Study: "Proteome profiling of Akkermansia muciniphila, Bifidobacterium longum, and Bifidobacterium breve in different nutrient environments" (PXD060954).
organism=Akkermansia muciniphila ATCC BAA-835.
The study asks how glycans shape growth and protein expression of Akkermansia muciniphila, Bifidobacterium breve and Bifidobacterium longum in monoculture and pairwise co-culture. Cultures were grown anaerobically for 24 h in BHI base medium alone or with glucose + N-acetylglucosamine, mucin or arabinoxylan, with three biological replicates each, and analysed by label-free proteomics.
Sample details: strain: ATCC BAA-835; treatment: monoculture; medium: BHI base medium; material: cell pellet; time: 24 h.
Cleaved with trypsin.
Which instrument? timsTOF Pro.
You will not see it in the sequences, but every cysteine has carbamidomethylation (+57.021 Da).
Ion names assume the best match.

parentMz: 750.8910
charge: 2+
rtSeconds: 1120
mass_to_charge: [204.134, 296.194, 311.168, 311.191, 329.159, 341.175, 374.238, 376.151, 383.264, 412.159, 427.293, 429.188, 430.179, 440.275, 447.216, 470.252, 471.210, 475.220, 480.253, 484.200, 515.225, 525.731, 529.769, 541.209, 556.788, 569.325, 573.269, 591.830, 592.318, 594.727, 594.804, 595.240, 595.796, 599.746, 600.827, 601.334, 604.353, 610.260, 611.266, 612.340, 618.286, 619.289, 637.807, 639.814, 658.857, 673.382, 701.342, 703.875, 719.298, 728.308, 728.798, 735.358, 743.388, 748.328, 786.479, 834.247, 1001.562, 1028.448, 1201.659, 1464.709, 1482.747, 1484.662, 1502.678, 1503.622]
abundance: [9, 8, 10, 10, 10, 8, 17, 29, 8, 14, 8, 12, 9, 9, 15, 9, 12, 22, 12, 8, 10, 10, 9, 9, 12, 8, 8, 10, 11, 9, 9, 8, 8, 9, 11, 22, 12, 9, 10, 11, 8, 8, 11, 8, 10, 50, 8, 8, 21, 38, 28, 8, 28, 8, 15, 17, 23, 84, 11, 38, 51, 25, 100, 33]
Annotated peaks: 673.382 y7, 1001.562 y10, 374.238 y4, 786.479 y8, 412.159 b3-NH3, 429.188 b3, 592.318 y12-NH3^2, 600.827 y12^2, 591.830 y12-H2O^2, 611.266 b5-NH3, 204.134 y2
Candidate peptides:
1. WNQAQSLGLEGLGK (0.99)
PTMs: none | Molecular formula: C66H105N19O21 | Calculated monoisotopic mass: 1499.7732 Da | Precursor mass error: -3.9 ppm | Matched intensity: 17% | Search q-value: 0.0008 | Observed mass: 1499.767 Da